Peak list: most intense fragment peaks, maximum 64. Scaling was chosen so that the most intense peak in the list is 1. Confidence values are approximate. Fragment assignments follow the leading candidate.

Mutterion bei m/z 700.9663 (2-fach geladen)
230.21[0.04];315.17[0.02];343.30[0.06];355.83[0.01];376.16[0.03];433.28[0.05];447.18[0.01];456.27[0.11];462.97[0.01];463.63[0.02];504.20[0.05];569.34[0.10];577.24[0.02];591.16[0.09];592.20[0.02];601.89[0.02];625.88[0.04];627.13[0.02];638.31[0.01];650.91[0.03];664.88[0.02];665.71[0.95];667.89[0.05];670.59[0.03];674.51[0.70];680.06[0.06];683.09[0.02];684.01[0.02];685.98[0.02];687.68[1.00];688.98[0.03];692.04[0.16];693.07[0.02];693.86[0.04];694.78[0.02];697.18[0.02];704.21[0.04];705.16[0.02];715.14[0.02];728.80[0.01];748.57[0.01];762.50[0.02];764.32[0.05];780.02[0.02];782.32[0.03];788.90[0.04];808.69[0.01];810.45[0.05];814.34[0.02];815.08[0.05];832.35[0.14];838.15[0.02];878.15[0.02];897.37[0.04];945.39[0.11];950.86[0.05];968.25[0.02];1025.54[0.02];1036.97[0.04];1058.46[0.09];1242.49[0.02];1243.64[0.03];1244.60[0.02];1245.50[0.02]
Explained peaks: y1 at 376.16 | y2 at 433.28 | y3 at 504.20 | y4 at 591.16 | y5 at 704.21 | y6 at 832.35 | y7 at 945.39 | y8 at 1058.46 | b1 at 343.30 | b2 at 456.27 | b3 at 569.34 | b4 at 697.18 | b5 at 810.45 | b6 at 897.37 | b8 at 1025.54 | a1 at 315.17 | precursor-H2O++ at 692.04 | y4 13C at 592.20 | y5 13C at 705.16
Peptide: (+229.16)-LLIQLSAGK(+229.16)
Conf.: firm
Theoretical neutral mass: 1399.9168 Da
Precursor error: +0.9 ppm
Matched intensity: 25%
Bonds covered: 8 of 8
Protein: Trafficking protein particle complex subunit 6B (Trappc6b, Q9D289)
Location: 101-109

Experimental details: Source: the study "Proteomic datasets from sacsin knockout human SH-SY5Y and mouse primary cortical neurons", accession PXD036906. Sample: Mus musculus. Proteins were cut into peptides with trypsin. Fragmentation was carried out by CID. Fragment masses are of low resolution, good to about 0.5 m/z.